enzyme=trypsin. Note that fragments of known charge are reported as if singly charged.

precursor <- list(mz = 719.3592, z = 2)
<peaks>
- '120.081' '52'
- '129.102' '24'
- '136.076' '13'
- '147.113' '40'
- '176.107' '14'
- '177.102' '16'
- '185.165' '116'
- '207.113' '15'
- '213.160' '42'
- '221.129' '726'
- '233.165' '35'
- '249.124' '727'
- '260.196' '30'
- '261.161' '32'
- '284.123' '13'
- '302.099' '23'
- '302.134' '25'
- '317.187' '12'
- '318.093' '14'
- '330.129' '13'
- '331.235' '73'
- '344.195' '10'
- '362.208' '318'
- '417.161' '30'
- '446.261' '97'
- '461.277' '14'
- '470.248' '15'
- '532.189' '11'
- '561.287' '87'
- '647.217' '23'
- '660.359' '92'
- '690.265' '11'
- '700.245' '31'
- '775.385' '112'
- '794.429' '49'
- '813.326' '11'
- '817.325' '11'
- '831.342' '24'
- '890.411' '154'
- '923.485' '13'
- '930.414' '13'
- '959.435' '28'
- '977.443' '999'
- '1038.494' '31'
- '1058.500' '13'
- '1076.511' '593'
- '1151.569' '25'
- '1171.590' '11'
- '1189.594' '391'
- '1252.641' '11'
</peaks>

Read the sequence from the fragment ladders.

For precursor m/z 719.3592 and charge 2+: neutral mass 1436.704 Da.

y series | from C-terminus | start H2O + H+ (19.018):
y1 147.113: +128.095 = K
y2 260.196: +113.083 = L/I
y3 331.235: +71.039 = A
y4 446.261: +115.026 = D
y5 561.287: +115.026 = D
y6 660.359: +99.072 = V
y7 775.385: +115.026 = D
y8 890.411: +115.026 = D
y9 977.443: +87.032 = S
y10 1076.511: +99.068 = V
y11 1189.594: +113.083 = L/I
The last y ion falls 248.12 short of MH+, which corresponds to possibly F + T

b-ion ladder, read starting at the N-terminus, from a single proton (1.007):
b2 249.124: +248.117 = possibly F + T
b3 362.208: +113.084 = L/I
b4 461.277: +99.069 = V

That gives {248.117}LVSDDVDDALK; these steps do not settle the rest. Read L as L or I.

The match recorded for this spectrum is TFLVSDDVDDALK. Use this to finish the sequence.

The gap of 248.117 is TF, calculated 248.116.
The whole peptide comes to 1436.703 Da, against 1436.704 measured.

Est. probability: 99%
Marked peaks: immonium F (120.08); y1-H2O (129.10); y1 (147.11); internal-LV-CO (185.17); internal-LV (213.16); a2 (221.13); internal-FL-CO (233.17); b2 (249.12); y2 (260.20); internal-FL (261.16); internal-VSD-H2O (284.12); internal-DDA (302.10); internal-VSD (302.13); internal-SDD (318.09); internal-DDV (330.13); y3 (331.24); b3-H2O (344.20); b3 (362.21); internal-VSDD (417.16); y4 (446.26); b4 (461.28); y5 (561.29); y6 (660.36); y7 (775.39); y8 (890.41); y9-H2O (959.44); y9 (977.44); y10-H2O (1058.50); y10 (1076.51); y11-H2O (1171.59); y11 (1189.59)